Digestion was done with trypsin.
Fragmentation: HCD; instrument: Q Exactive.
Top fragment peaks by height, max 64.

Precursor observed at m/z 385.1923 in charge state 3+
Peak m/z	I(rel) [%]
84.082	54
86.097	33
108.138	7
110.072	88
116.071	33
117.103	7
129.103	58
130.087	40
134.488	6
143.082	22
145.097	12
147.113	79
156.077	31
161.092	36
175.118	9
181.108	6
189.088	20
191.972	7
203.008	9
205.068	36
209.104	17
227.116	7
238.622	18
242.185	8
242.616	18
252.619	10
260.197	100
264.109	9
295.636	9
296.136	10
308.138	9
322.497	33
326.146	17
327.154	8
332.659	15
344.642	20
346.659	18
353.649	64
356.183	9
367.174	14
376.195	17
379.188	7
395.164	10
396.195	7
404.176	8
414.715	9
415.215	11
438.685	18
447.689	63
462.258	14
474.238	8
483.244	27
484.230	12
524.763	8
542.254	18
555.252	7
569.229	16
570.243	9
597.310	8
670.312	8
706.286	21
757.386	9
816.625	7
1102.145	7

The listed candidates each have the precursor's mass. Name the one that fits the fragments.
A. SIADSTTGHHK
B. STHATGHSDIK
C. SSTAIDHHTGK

Answer: B
The number of matched b and y ions is 1 for A, 11 for B and 1 for C.

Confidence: 99%
Assignments:
- 84.082: immonium K-NH3
- 86.097: immonium L/I
- 110.072: immonium H
- 129.103: y1-H2O
- 130.087: y1-NH3
- 147.113: y1
- 161.092: a2
- 181.108: int(HA-CO)
- 189.088: b2
- 209.104: int(HA)
- 242.185: y2-H2O
- 260.197: y2
- 296.136: int(TGH)
- 308.138: b3-H2O
- 322.497: y9³⁺
- 326.146: b3
- 346.659: b7²⁺
- 356.183: y10³⁺
- 367.174: int(HATG)
- 414.715: y8²⁺
- 438.685: b9-H2O²⁺
- 447.689: b9²⁺
- 462.258: y4
- 474.238: y9-H2O²⁺
- 483.244: y9²⁺
- 524.763: y10-H2O²⁺
- 555.252: b6
- 757.386: y7